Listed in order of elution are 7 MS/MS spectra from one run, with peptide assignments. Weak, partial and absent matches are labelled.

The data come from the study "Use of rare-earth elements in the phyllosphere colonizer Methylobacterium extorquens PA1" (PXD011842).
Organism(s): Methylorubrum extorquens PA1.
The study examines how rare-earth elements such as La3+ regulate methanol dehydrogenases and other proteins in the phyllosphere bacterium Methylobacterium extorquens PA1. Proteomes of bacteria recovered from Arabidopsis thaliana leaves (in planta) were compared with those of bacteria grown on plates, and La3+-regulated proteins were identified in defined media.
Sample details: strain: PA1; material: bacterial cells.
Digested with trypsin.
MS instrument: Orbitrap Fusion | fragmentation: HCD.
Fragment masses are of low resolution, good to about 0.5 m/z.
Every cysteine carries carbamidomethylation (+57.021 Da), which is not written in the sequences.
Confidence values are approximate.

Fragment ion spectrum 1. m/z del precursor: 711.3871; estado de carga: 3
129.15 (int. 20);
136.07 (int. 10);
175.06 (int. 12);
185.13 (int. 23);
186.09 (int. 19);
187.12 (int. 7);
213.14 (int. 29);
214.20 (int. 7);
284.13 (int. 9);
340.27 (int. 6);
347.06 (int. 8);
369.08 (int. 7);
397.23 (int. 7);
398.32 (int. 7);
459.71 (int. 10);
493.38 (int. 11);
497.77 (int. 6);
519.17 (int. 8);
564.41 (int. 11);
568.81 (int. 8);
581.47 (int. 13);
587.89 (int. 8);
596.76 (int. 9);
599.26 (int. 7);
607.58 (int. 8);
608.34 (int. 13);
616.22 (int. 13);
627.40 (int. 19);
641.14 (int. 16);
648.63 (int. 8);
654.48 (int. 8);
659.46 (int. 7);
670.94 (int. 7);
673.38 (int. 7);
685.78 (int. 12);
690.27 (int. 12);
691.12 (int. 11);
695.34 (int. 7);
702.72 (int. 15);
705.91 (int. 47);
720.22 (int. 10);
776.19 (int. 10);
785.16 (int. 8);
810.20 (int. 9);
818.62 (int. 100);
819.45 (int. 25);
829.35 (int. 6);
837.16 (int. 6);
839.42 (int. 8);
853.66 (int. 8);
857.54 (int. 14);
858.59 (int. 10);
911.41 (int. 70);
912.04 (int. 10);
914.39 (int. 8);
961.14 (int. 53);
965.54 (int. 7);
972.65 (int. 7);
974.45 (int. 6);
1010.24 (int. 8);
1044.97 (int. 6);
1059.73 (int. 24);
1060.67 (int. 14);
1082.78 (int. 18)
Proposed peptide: LVVGKPGLDGHSN[+0.9840]GAEQIALR [95%]
Mods: deamidation on N13
Calculated mass: 2131.1386 Da
Species: Methylorubrum extorquens
Fragment assignments: 175.06 [y1] | 185.13 [a2 or b4^2+] | 213.14 [b2] | 284.13 [a3] | 369.08 [b4] | 627.40 [y12^2+] | 702.72 [b15^2+] | 818.62 [y16^2+] | 839.42 [y8-H2O] | 857.54 [y8] | 911.41 [y18^2+] | 972.65 [y9] | 1010.24 [y20^2+] | 1059.73 [y10] | 1060.67 [y10 iso1]

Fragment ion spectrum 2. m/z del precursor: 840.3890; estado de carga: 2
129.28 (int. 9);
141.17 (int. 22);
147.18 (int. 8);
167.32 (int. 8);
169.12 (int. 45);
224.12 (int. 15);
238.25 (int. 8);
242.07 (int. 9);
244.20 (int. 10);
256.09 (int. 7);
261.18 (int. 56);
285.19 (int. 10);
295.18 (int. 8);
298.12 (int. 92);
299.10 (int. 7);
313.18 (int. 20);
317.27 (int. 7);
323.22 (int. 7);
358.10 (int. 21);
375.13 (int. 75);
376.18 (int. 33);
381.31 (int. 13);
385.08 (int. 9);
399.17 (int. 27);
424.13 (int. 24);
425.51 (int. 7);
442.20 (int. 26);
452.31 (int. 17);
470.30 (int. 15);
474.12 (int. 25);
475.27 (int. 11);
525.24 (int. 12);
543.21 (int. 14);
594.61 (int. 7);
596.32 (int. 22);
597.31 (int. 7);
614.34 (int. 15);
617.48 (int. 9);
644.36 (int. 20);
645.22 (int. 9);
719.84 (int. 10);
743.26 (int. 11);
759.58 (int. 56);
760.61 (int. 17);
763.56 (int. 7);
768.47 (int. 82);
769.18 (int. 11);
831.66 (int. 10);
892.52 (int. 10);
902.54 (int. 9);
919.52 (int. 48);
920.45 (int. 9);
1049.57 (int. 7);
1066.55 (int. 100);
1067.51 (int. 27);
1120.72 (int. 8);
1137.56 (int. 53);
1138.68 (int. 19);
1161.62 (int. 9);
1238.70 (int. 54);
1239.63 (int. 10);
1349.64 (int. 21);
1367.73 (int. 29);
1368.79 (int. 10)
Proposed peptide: GSPAETAFCN[+0.9840]GLVNNK [95%]
Mods: deamidation on N10
Calculated mass: 1678.7621 Da
Species: Methylorubrum extorquens
Fragment assignments: 129.28 [y1-H2O] | 147.18 [y1] | 224.12 [b3-H2O] | 242.07 [b3] | 244.20 [y2-NH3] | 261.18 [y2] | 285.19 [a4] | 295.18 [b4-H2O] | 313.18 [b4] | 358.10 [y3-NH3] | 375.13 [y3] | 424.13 [b5-H2O] | 442.20 [b5] | 474.12 [y4] | 525.24 [b6-H2O] | 543.21 [b6] | 596.32 [b7-H2O] | 597.31 [b7-H2O iso1] | 614.34 [b7] | 644.36 [y6] | 645.22 [y6 iso1] | 719.84 [y13^2+] | 743.26 [b8-H2O] | 759.58 [y7] | 760.61 [y7 iso1] | 768.47 [y14^2+] | 831.66 [precursor-H2O^2+] | 919.52 [y8] | 920.45 [y8 iso1] | 1049.57 [y9-NH3] | 1066.55 [y9] | 1067.51 [y9 iso1] | 1120.72 [y10-NH3] | 1137.56 [y10] | 1138.68 [y10 iso1] | 1238.70 [y11] | 1239.63 [y11 iso1] | 1349.64 [y12-H2O] | 1367.73 [y12] | 1368.79 [y12 iso1]

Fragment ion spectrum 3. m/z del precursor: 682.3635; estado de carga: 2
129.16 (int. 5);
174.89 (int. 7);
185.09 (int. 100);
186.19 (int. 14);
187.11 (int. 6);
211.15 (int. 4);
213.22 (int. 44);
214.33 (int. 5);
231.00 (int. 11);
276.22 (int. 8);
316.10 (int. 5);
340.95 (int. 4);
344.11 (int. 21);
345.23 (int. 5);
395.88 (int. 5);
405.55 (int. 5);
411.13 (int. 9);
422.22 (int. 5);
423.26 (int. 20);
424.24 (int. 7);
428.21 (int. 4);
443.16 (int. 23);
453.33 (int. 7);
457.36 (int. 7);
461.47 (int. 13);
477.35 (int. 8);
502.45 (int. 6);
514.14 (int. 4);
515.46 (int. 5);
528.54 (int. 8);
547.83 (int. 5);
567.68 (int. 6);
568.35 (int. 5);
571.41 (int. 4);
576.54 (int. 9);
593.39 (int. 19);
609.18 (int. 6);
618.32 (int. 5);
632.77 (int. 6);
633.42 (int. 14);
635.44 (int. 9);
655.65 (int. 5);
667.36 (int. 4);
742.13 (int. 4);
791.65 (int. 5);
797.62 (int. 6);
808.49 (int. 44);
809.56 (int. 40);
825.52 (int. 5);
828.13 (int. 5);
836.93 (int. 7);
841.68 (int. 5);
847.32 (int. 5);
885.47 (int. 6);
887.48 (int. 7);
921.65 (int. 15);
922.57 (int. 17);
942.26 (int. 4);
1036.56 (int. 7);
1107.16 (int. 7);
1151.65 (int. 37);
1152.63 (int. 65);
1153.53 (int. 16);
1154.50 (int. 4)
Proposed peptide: VLN[+0.9840]DIQSGIFTR [99%]
Mods: deamidation on N3
Calculated mass: 1362.7143 Da
Species: Methylorubrum extorquens
Fragment assignments: 185.09 [a2] | 213.22 [b2] | 276.22 [y2] | 423.26 [y3] | 424.24 [y3 iso1] | 443.16 [b4] | 461.47 [y8^2+] | 576.54 [y10^2+] | 593.39 [y5] | 667.36 [b6-NH3] | 808.49 [y7] | 921.65 [y8] | 1036.56 [y9] | 1151.65 [y10]

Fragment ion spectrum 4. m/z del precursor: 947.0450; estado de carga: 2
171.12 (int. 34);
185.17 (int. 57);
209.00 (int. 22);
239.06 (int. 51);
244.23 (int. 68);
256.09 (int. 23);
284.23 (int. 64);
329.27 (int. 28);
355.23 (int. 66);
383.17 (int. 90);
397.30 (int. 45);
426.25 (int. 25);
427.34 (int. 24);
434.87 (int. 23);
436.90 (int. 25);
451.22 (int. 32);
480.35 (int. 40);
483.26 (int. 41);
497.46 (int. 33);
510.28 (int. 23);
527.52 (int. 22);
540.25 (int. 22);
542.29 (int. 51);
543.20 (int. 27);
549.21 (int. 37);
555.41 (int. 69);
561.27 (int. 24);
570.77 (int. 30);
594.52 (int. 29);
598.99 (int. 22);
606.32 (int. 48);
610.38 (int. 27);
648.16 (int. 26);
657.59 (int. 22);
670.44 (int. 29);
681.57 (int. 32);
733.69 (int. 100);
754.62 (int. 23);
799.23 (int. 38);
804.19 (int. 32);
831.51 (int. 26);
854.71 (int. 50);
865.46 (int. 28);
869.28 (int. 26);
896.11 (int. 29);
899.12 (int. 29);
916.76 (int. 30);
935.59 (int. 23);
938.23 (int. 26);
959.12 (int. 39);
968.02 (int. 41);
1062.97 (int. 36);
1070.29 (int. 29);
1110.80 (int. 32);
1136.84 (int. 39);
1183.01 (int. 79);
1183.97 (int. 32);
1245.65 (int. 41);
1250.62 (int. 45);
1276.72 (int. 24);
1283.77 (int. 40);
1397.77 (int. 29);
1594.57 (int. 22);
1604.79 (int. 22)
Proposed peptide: LAVVLNTN[+0.9840]GGVAQIGLQPK [90%]
Mods: deamidation on N8
Calculated mass: 1892.0731 Da
Fragment assignments: 185.17 [b2] | 244.23 [y2] | 256.09 [a3] | 284.23 [b3] | 383.17 [b4] | 542.29 [y5] | 610.38 [b6] | 854.71 [y8] | 865.46 [b9-H2O] | 935.59 [y9-H2O] | 938.23 [precursor-H2O^2+] | 1110.80 [b12] | 1283.77 [y13] | 1397.77 [y14]

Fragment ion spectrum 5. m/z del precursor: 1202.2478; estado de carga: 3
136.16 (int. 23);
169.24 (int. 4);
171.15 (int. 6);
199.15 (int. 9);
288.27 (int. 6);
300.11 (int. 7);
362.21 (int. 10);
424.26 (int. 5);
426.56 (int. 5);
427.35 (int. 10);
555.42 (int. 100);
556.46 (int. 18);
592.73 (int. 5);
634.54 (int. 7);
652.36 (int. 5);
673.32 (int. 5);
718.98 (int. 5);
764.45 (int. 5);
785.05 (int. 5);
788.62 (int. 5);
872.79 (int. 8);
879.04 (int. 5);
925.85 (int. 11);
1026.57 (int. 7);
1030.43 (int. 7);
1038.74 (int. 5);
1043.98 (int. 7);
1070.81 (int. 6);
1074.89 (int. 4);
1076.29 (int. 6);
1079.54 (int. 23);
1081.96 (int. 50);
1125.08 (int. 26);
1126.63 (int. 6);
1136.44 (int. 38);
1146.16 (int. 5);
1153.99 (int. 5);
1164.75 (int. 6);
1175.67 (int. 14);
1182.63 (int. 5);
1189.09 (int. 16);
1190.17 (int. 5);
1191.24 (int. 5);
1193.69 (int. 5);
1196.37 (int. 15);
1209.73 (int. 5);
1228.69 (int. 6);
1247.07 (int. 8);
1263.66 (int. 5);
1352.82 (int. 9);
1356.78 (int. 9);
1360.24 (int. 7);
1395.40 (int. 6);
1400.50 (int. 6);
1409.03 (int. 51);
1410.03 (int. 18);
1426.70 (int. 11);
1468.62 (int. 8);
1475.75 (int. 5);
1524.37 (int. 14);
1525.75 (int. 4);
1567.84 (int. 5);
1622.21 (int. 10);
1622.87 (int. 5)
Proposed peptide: TPYPVDDPNIDEPRGPGSEPDYLPGGPTDPGIRL isolated at M+1 [80%] or anything else [20%]
Fragment assignments: 136.16 [imm Y] | 171.15 [a2] | 199.15 [b2] | 288.27 [y2] | 362.21 [b3] | 555.42 [y5] | 556.46 [y5 iso1] | 652.36 [y6-H2O] | 673.32 [b6] | 925.85 [y9] | 1076.29 [y21^2+] | 1079.54 [y11] | 1081.96 [y31^3+] | 1175.67 [y12-NH3] | 1189.09 [y23^2+] | 1196.37 [precursor-H2O^3+] | 1209.73 [b11-H2O] | 1247.07 [y24^2+] | 1356.78 [b12] | 1409.03 [y27^2+] | 1567.84 [y15] | 1622.21 [y31^2+]

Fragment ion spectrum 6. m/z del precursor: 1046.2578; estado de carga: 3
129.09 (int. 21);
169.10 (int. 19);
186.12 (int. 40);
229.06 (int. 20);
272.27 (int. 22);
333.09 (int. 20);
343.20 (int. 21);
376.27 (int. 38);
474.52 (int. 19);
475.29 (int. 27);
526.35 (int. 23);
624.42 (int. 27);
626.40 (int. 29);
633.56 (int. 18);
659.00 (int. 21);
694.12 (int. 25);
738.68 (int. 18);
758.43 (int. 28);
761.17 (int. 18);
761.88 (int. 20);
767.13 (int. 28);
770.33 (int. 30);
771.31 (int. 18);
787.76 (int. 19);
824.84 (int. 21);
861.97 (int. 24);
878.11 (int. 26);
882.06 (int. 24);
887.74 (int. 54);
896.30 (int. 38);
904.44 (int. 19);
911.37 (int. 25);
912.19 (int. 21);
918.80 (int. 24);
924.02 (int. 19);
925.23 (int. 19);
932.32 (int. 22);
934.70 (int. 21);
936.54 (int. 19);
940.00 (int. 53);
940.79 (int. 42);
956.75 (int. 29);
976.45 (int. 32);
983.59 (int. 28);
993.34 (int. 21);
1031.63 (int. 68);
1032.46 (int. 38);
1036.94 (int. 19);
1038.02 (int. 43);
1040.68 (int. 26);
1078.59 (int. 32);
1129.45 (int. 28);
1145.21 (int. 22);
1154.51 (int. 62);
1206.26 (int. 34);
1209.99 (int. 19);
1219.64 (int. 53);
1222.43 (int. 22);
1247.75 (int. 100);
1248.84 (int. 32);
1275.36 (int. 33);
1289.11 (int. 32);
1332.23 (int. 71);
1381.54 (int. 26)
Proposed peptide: [+43.0058]-GQFVLNQPIKTLGLHTVPVTLHPEVEVK [40%] or anything else [60%]
Fragment assignments: 129.09 [y1-H2O] | 229.06 [b2] | 376.27 [b3] | 474.52 [y4] | 475.29 [b4] | 526.35 [y9^2+] | 624.42 [y11^2+] | 878.11 [y16^2+] | 896.30 [b16^2+] | 934.70 [y17^2+] | 936.54 [b17-H2O^2+] | 1145.21 [y21-H2O^2+] | 1154.51 [y21^2+] | 1219.64 [b22^2+] | 1247.75 [y11] | 1248.84 [y11 iso1] | 1275.36 [y23^2+] | 1332.23 [b24^2+ or y24^2+] | 1381.54 [y25^2+]

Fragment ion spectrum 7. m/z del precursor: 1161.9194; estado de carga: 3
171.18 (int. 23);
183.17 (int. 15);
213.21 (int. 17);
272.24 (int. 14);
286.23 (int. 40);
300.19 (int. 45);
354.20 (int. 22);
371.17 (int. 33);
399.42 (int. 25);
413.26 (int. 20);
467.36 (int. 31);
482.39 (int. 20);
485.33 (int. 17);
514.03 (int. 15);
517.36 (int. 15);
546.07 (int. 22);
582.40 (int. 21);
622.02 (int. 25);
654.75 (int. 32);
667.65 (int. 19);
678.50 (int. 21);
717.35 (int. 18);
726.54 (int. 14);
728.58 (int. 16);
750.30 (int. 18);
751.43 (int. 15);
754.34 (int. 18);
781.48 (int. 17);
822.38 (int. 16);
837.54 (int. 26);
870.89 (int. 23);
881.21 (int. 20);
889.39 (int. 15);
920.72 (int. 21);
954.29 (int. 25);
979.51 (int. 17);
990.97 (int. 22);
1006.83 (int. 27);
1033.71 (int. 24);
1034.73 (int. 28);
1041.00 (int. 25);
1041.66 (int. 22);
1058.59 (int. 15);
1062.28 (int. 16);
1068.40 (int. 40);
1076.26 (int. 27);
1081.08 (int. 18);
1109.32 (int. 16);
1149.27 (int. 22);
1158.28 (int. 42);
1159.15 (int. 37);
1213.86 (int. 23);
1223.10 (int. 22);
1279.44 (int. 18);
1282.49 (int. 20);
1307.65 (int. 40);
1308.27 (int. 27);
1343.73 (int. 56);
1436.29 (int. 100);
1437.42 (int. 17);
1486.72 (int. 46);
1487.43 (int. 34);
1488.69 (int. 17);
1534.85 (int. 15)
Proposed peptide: LGEVLTGEAGIEPGIHALMVYNAN[+0.9840]PVSNSTETAK [40%] or LGEVLTGEAGIEPGIHALMVYN[+0.9840]ANPVSNSTETAK [35%] or anything else [25%]
Fragment assignments (first sequence): 171.18 [b2] | 272.24 [a3] | 300.19 [b3] | 399.42 [b4] | 517.36 [y10^2+] | 667.65 [y13^2+] | 750.30 [y7] | 781.48 [b8-H2O] | 837.54 [y8] | 870.89 [b18-H2O^2+ or b9] | 920.72 [y17^2+] | 1033.71 [y10] | 1076.26 [b21^2+] | 1081.08 [y20^2+] | 1149.27 [y22-H2O^2+] | 1158.28 [y22^2+] | 1213.86 [y23-H2O^2+] | 1279.44 [y24^2+] | 1307.65 [y25^2+] | 1436.29 [y28^2+] | 1486.72 [y29^2+]